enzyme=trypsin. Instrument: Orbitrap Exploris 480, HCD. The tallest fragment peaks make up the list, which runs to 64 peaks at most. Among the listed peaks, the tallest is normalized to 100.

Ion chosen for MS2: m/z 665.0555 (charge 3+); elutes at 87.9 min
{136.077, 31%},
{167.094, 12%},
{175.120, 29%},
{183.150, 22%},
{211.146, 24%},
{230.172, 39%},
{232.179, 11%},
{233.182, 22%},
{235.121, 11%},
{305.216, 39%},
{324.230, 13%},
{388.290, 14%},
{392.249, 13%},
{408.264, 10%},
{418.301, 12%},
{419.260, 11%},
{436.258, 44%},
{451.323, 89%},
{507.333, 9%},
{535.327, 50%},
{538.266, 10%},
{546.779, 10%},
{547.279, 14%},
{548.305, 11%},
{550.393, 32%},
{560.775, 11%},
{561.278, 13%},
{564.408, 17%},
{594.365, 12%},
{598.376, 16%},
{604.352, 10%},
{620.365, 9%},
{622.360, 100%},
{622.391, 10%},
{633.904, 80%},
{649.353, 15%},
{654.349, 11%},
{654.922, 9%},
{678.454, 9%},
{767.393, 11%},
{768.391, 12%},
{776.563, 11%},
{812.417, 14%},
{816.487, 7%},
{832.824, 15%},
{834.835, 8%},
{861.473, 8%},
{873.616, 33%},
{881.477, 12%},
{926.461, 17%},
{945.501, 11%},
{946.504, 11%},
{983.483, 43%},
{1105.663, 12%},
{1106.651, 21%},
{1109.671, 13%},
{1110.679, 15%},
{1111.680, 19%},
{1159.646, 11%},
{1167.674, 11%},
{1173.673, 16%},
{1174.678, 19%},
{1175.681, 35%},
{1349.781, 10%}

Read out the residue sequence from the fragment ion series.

The precursor, m/z 665.0555 with charge state 3+, has neutral mass 1992.145 Da.

y ladder, read from the C-terminal end, beginning with water plus a proton (19.018):
y1 451.323: +432.305 = K(+304.21)
y2 550.393: +99.070 = V
y4 776.563: +226.170 = a mass that would fit L/I + L/I
y5 873.616: +97.053 = P
Beyond the last y ion, up to the whole peptide (MH+): 1119.54 = residues not identified by this step

b ions read from the N-terminal end; the starting point is a proton (1.007):
b1 419.260: +418.253 = N with the terminal +304.21
b2 548.305: +129.045 = E
b3 649.353: +101.048 = T
b4 812.417: +163.064 = Y
b5 926.461: +114.044 = N
b6 983.483: +57.022 = G

Given the precursor mass, the b ion at 983.483 and the y ion at 873.616 break bonds that are 137.06 apart: H

The steps fix (+304.21)-NETYNGHP[226.170]VK(+304.21), where a mass stands for residues that they leave open.

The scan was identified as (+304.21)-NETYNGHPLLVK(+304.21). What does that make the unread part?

226.170: LL, 226.168 by calculation
Total: 1992.129 Da calculated, 1992.145 Da from the precursor.

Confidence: 0.99
Identified fragments:
Y immonium	136.08
tag ion	305.22
int. PLL	324.23
b(1)	419.26
y(1)	451.32
b(2)	548.31
y(2)	550.39
b(7)^2+	560.78
b(7)^2+ isotope	561.28
b(3)	649.35
y(4)	776.56
b(4)	812.42
y(5)	873.62
b(5)	926.46
b(6)	983.48